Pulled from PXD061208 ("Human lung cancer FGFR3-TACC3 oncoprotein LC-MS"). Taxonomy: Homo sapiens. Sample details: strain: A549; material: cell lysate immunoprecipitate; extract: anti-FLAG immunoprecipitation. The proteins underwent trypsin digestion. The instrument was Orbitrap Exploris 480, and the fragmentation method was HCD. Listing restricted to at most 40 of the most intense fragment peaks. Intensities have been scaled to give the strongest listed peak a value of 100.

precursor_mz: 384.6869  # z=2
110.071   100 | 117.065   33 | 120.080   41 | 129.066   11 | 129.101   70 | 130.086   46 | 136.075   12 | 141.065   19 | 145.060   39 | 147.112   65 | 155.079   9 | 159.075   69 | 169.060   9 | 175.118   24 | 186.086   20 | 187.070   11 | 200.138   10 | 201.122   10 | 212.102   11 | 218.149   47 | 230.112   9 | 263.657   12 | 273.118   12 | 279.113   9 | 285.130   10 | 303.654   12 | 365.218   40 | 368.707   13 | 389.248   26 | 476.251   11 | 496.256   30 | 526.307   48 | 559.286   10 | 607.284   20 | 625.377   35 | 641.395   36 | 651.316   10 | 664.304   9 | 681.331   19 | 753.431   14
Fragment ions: {"y1-H2O": 129.101, "y1": 147.112, "y2": 218.149, "y1-NH3": 130.086, "Imm-F": 120.080, "y3": 365.218, "b2": 145.060, "a2": 117.065, "y4": 496.256, "y5-NH3": 607.284, "y6": 681.331, "b3": 273.118, "y2-NH3": 201.122, "y2-H2O": 200.138, "y6-NH3": 664.304}
Sequence: SGQMFAK (confident)
Mods: none
Monoisotopic mass: 767.3636 Da
Precursor error: -5.7 ppm
Intensity explained: 47%
Bonds covered: 6 of 6
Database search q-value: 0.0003
Organism: Homo sapiens
Order not shown by the fragments: none